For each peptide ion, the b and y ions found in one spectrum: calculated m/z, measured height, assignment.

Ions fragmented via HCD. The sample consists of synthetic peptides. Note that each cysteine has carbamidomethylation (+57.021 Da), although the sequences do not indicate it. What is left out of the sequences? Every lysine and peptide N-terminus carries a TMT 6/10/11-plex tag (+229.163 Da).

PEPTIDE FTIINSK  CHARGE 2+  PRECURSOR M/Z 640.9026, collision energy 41
478.29|999 [b2] 377.24|689 [b1] 591.37|649 [b3] 577.35|539 [y3] 690.43|420 [y4]
463.31|400 [y2] 376.28|350 [y1] 704.45|310 [b4] 904.57|180 [y6] 818.50|150 [b5]
803.52|140 [y5]

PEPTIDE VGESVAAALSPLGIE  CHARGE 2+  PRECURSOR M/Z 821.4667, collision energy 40
843.48|999 [b7] 914.51|979 [b8] 772.44|909 [b6] 701.40|669 [b5] 602.33|390 [b4]
1027.60|280 [b9] 515.30|250 [b3] 528.30|190 [y5] 1114.63|180 [b10] 329.24|170 [b1]
148.06|160 [y1] 261.14|100 [y2] 386.26|60 [b2] 318.17|30 [y3] 431.25|30 [y4]
615.33|20 [y6]

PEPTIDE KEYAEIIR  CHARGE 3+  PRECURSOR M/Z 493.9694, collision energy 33
540.31|999 [b5(2+)] 596.85|519 [b6(2+)] 175.12|470 [y1] 358.74|180 [b2(2+)] 653.39|180 [b7(2+)]
475.79|140 [b4(2+)] 401.29|110 [y3] 440.27|80 [b3(2+)] 764.43|80 [y6] 294.22|60 [b1(2+)]
601.37|60 [y5] 893.47|50 [y7] 530.33|40 [y4] 1079.61|30 [b5] 288.20|20 [y2]
1192.70|10 [b6]

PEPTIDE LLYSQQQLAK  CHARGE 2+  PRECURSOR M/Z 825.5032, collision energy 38
343.25|999 [b1] 456.34|769 [b2] 376.28|589 [y1] 447.31|480 [y2] 619.40|380 [b3]
560.40|290 [y3] 688.46|210 [y4] 706.43|210 [b4] 1031.60|190 [y7] 1090.61|170 [b7]
834.49|160 [b5] 962.55|160 [b6] 1194.67|150 [y8] 1307.75|110 [y9] 1203.69|90 [b8]
944.57|80 [y6] 1274.73|60 [b9]

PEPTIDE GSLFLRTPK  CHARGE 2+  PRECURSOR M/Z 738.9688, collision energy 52
374.22|999 [b2] 487.31|959 [b3] 634.38|729 [b4] 473.33|480 [y2] 287.19|360 [b1]
376.28|360 [y1] 747.46|190 [b5] 574.38|40 [y3] 903.56|30 [b6]

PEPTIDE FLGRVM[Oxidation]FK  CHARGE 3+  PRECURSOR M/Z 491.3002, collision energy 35
490.32|999 [b2] 523.34|739 [y2] 376.28|599 [y1] 352.23|380 [b4(2+)] 377.24|310 [b1]
547.34|290 [b3] 1095.65|210 [y7] 548.33|140 [y7(2+)] 491.79|80 [y6(2+)] 670.38|80 [y3]
262.18|40 [y2(2+)] 335.69|30 [y3(2+)] 401.76|30 [b5(2+)] 769.45|30 [y4] 385.23|20 [y4(2+)]
475.28|20 [b6(2+)] 703.45|20 [b4] 802.51|20 [b5]